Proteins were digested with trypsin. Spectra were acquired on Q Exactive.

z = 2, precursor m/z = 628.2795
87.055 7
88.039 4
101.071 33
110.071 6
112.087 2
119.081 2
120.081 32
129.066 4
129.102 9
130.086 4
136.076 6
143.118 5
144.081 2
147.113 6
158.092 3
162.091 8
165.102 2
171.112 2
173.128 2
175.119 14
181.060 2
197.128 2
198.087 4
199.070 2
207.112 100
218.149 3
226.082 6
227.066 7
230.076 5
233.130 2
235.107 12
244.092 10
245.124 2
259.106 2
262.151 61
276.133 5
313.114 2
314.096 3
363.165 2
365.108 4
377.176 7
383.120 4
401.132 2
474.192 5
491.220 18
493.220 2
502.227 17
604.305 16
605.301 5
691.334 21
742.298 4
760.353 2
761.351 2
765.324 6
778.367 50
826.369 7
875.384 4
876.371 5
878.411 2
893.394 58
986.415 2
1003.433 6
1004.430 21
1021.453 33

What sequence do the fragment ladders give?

Precursor (2+) at m/z 628.2795: neutral mass 1254.544 Da.

y ladder (C-terminus first), start = water + proton (19.018):
y1 175.119: +156.101 = R
y2 262.151: +87.032 = S
y3 377.176: +115.025 = D
y4 491.220: +114.044 = N
y5 604.305: +113.085 = L/I
y6 691.334: +87.029 = S
y7 778.367: +87.033 = S
y8 893.394: +115.027 = D
y9 1021.453: +128.059 = Q
Between the last y ion and the whole peptide (MH+): 234.10 = a mass that would fit A + Y, or F + S, or H + P

From a start of one proton (1.007), the b ions read from the N-terminal end:
b2 235.107: +234.100 = a mass that would fit A + Y, or F + S, or H + P
b3 363.165: +128.058 = Q

Together the steps give <234.100>QDSSLNDSR, with each open stretch written as its mass. Leu and Ile weigh the same, so both are written L.

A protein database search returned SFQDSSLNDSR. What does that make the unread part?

234.100: SF, 234.100 by calculation
Total: 1254.548 Da calculated, 1254.544 Da from the precursor.

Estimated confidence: 0.99
Marked peaks: 207.112 is a2 | 262.151 is y2 | 893.394 is y8 | 778.367 is y7 | 101.071 is immonium Q | 1021.453 is y9 | 120.081 is immonium F | 691.334 is y6 | 1004.430 is y9-NH3 | 491.220 is y4 | 502.227 is y9-H2O++ | 604.305 is y5 | 175.119 is y1 | 235.107 is b2 | 244.092 is internal-QD | 377.176 is y3 | 87.055 is immonium N | 1003.433 is y9-H2O | 276.133 is internal-FQ | 474.192 is y4-NH3 | 230.076 is internal-ND | 876.371 is y8-NH3 | 875.384 is y8-H2O | 88.039 is immonium D | 158.092 is y1-NH3 | 112.087 is immonium R-NH3 | 245.124 is y2-NH3 | 760.353 is y7-H2O | 363.165 is b3